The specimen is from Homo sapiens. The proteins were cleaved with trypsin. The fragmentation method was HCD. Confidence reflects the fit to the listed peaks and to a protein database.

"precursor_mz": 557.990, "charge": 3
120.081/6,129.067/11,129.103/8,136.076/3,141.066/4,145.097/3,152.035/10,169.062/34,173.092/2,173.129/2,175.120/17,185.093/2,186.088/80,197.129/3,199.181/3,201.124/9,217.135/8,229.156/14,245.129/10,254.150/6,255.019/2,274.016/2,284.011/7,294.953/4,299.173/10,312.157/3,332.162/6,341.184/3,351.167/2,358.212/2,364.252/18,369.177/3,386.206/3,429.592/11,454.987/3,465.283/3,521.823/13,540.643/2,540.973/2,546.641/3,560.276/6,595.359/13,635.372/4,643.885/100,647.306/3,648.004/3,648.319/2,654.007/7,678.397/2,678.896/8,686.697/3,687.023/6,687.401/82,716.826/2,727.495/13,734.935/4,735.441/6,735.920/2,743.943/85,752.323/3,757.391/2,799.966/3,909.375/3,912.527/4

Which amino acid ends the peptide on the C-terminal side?
It is arginine (R).

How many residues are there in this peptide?
15 residues.

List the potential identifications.
GQLSPFISDALVLRR
How sure: 99%
Could also be: none

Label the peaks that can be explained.
| m/z | ion |
|---|---|
| 175.120 | y1 |
| 727.495 | y6 |
| 364.252 | y6++ |
| 465.283 | y8++ |
| 521.823 | y9++ |
| 595.359 | y10++ |
| 643.885 | y11++ |
| 687.401 | y12++ |
| 743.943 | y13++ |
| 186.088 | b2 |
| 299.173 | b3 |
| 386.206 | b4 |
| 912.527 | y8-NH3 |
| 635.372 | y11-NH3++ |
| 678.397 | y12-H2O++ |
| 734.935 | y13-H2O++ |
| 169.062 | b2-NH3 |
| 369.177 | b4-NH3 |
| 358.212 | a4 |
| 173.129 | internal-LS-CO |
| 185.093 | internal-SP |
| 201.124 | internal-LS |
| 217.135 | internal-PF-CO |
| 245.129 | internal-PF |
| 332.162 | internal-SPF |
| 560.276 | internal-PFISD |
| 120.081 | immonium F |
| 735.441 | y13-H2O++ isotope |

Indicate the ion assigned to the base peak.
m/z 643.885, ion y11++, the last 11 residues (PFISDALVLRR), charge 2+.